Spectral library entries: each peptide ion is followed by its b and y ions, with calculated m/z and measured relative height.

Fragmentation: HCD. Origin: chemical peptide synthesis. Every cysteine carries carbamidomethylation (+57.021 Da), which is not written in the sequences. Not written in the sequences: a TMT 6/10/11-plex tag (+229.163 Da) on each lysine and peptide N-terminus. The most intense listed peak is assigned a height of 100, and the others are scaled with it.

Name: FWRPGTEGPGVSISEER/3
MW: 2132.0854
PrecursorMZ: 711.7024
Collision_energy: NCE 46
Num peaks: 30
175.119 100 y1
217.106 1 y3²⁺
304.162 62 y2
360.213 4 b3²⁺
377.239 52 b1
433.204 4 y3
437.250 2 b5²⁺
487.251 1 y9²⁺
487.774 2 b6²⁺
520.236 16 y4
552.295 13 b7²⁺
563.318 25 b2
580.806 20 b8²⁺
629.333 8 b9²⁺
633.320 9 y5
657.843 44 b10²⁺
707.377 13 b11²⁺
719.419 6 b3
720.352 28 y6
750.893 9 b12²⁺
807.435 1 b13²⁺
819.421 8 y7
876.442 15 y8
973.495 11 y9
1030.516 17 y10
1103.583 5 b7
1159.559 7 y11
1314.679 4 b10
1317.628 4 y13
1414.681 10 y14

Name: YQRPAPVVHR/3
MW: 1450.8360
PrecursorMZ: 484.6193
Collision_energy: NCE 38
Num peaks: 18
175.119 100 y1
304.187 16 y5²⁺
312.178 8 y2
339.200 41 b3²⁺
339.706 15 y6²⁺
393.234 37 b1
411.246 17 y3
423.245 7 b5²⁺
471.772 7 b6²⁺
510.315 11 y4
521.306 56 b7²⁺
570.840 39 b8²⁺
607.367 64 y5
639.369 28 b9²⁺
678.405 11 y6
775.457 61 y7
1041.604 5 b7
1140.673 14 b8

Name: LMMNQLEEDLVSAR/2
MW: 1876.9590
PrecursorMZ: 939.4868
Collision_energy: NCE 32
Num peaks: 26
175.119 35 y1
246.156 7 y2
333.188 18 y3
343.254 73 b1
432.257 7 y4
474.295 53 b2
545.341 100 y5
605.335 28 b3
660.367 20 y6
719.378 21 b4
789.410 21 y7
847.437 33 b5
918.453 24 y8
960.521 23 b6
1031.537 18 y9
1089.563 18 b7
1159.595 11 y10
1218.606 12 b8
1273.638 25 y11
1333.633 58 b9
1404.679 25 y12
1446.717 11 b10
1535.719 34 y13
1545.785 11 b11
1632.818 3 b12
1703.855 4 b13

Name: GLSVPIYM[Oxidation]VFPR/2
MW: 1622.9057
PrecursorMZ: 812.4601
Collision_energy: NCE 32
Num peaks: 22
175.119 7 y1
272.172 14 y2
287.192 17 b1
400.276 30 b2
419.240 8 y3
487.308 48 b3
518.309 10 y4
586.376 100 b4
665.344 2 y5
683.429 3 b5
796.513 27 b6
828.407 3 y6
941.491 1 y7
959.576 13 b7
1038.544 44 y8
1106.612 7 b8
1137.613 6 y9
1205.680 6 b9
1224.645 13 y10
1337.729 5 y11
1352.749 7 b10
1449.801 1 b11

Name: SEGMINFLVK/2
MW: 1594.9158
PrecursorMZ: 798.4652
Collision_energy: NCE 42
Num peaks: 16
317.202 35 b1
376.276 100 y1
446.245 39 b2
475.344 48 y2
503.266 60 b3
588.428 24 y3
634.307 89 b4
735.497 14 y4
747.391 34 b5
849.540 15 y5
861.434 59 b6
1008.502 29 b7
1121.586 15 b8
1150.686 3 y8
1220.655 5 b9
1279.728 1 y9

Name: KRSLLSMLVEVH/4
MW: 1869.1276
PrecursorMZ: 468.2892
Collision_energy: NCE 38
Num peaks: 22
156.077 100 y1
255.145 15 y2
277.525 1 b3³⁺
294.218 2 b1²⁺
315.220 2 b4³⁺
352.915 2 b5³⁺
372.268 2 b2²⁺
381.925 8 b6³⁺
384.188 3 y3
425.605 10 b7³⁺
463.300 8 b8³⁺
472.326 3 b4²⁺
483.256 5 y4
496.323 2 b9³⁺
528.868 4 b5²⁺
539.337 3 b10³⁺
572.384 28 b6²⁺
596.340 3 y5
637.905 42 b7²⁺
694.447 34 b8²⁺
743.981 10 b9²⁺
808.502 7 b10²⁺

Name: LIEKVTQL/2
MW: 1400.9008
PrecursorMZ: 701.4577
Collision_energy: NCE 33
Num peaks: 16
132.102 1 y1
260.160 6 y2
343.254 34 b1
361.208 4 y3
456.338 16 b2
471.823 21 b4²⁺
521.357 41 b5²⁺
571.881 49 b6²⁺
585.381 15 b3
635.910 100 b7²⁺
817.534 12 y5
942.639 2 b4
946.577 13 y6
1041.707 5 b5
1059.661 22 y7
1142.755 2 b6

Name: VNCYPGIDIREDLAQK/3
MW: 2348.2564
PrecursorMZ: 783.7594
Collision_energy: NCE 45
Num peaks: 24
329.239 67 b1
376.276 76 y1
443.282 66 b2
504.334 35 y2
544.817 5 y7²⁺
601.359 59 y8²⁺
603.312 100 b3
688.456 38 y4
715.414 4 y10²⁺
766.376 60 b4
792.451 8 y12²⁺
803.482 13 y5
831.411 5 b12²⁺
863.428 5 b5
873.983 2 y13²⁺
920.450 30 b6
932.525 19 y6
987.501 2 b15²⁺
1033.534 7 b7
1088.626 4 y7
1148.561 30 b8
1201.710 10 y8
1261.645 2 b9
1583.895 5 y12

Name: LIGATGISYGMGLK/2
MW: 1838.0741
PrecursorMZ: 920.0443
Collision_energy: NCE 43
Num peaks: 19
343.254 100 b1
376.276 47 y1
456.338 28 b2
489.360 9 y2
513.360 29 b3
546.381 23 y3
584.397 20 b4
677.422 7 y4
685.445 12 b5
734.443 16 y5
742.466 20 b6
855.550 8 b7
897.507 6 y6
942.582 5 b8
984.539 9 y7
1097.623 1 y8
1154.644 2 y9
1162.667 3 b10
1255.692 1 y10

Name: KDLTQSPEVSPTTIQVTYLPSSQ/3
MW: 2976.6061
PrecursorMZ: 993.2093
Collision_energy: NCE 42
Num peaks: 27
147.076 27 y1
234.108 39 y2
321.140 9 y3
351.731 15 b2²⁺
408.273 5 b3²⁺
418.193 51 y4
458.797 5 b4²⁺
522.826 19 b5²⁺
531.277 7 y5
566.342 37 b6²⁺
587.428 10 b1
614.869 5 b7²⁺
679.390 100 b8²⁺
694.341 2 y6
702.455 23 b2
728.924 61 b9²⁺
772.440 76 b10²⁺
815.539 8 b3
820.967 2 b11²⁺
871.490 6 b12²⁺
916.587 9 b4
922.014 3 b13²⁺
1044.645 16 b5
1131.677 18 b6
1357.773 12 b8
1456.841 7 b9
1543.873 5 b10

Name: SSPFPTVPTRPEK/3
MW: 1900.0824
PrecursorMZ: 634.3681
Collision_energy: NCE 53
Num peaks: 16
301.689 2 y3²⁺
317.202 57 b1
376.276 31 y1
404.234 100 b2
478.790 3 y6²⁺
501.287 5 b3
505.318 11 y2
602.371 49 y3
627.374 4 y9²⁺
648.355 47 b4
650.367 1 b10²⁺
745.408 2 b5
846.456 4 b6
956.573 4 y6
1156.689 1 y8
1253.741 4 y9